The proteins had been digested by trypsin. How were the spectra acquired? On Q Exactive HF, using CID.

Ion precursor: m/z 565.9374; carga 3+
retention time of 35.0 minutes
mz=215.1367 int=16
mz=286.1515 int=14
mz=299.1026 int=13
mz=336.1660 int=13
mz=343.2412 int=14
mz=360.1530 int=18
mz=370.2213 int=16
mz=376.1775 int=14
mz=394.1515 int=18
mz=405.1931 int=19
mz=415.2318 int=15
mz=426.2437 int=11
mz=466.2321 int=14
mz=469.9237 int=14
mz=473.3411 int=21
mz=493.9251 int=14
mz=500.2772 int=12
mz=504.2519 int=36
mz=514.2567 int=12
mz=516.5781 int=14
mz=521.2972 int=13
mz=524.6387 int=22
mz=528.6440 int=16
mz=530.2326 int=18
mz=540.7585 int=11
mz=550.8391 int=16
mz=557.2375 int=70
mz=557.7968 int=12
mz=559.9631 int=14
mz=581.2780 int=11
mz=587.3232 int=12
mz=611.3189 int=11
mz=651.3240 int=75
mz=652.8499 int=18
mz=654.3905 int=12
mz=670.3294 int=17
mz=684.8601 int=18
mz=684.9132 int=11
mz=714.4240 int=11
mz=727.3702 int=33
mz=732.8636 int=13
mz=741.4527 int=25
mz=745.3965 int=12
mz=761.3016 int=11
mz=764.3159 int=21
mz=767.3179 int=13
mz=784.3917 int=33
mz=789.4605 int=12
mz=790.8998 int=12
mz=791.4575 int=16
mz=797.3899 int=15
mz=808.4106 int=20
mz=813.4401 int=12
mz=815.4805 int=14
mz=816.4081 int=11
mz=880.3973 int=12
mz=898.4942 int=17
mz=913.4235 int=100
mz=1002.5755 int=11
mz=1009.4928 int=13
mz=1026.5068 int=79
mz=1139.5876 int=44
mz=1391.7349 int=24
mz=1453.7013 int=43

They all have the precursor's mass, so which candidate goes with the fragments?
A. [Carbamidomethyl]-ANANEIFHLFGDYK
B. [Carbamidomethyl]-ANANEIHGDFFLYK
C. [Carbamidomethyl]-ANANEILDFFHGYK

Candidate C. Series b and y, matched ions: 6 for A, 6 for B and 9 for C.

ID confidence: good
Explained peaks: 286.15 [a3], 504.25 [y4], 557.24 [b5], 651.32 [y5], 727.37 [y12++], 784.39 [y13++], 913.42 [y7], 1009.49 [y8-NH3], 1026.51 [y8], 1139.59 [y9], 1453.70 [y12]